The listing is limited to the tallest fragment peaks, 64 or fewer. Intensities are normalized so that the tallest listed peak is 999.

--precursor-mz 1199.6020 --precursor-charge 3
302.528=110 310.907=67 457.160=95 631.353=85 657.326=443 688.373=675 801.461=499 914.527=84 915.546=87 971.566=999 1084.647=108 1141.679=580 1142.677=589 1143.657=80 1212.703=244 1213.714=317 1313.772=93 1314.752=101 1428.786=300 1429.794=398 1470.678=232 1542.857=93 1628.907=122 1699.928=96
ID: PKNTTDPEDDSLGVLDEAASLDTAGIGILGGTAQVR (highly likely)
Explained intensity: 88%
Bond coverage: 13 of 35
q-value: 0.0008
Observed mass: 3595.784 Da
Specificity: one end was not made by the enzyme
Order not shown by the fragments: P1-D6, P7-A18, S20-L21, G31-R36
Fragment annotation:
302.528=110(unassigned) 310.907=67(unassigned) 457.160=95(int(DPED)) 631.353=85(y6) 657.326=443(b6) 688.373=675(y7) 801.461=499(y8) 914.527=84(y9) 915.546=87(unassigned) 971.566=999(y10) 1084.647=108(y11) 1141.679=580(y12) 1142.677=589(y12+i) 1143.657=80(unassigned) 1212.703=244(y13) 1213.714=317(y13+i) 1313.772=93(y14) 1314.752=101(unassigned) 1428.786=300(y15) 1429.794=398(y15+i) 1470.678=232(unassigned) 1542.857=93(unassigned) 1628.907=122(y17) 1699.928=96(y18)

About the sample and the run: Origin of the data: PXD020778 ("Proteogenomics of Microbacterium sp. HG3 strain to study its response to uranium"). Sample source (organism): Microbacterium sp. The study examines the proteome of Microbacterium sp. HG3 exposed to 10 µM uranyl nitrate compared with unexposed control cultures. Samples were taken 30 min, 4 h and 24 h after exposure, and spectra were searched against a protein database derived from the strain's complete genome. Recorded for this sample: strain: HG3. Digestion of the proteins employed trypsin. Instrument | Q Exactive HF.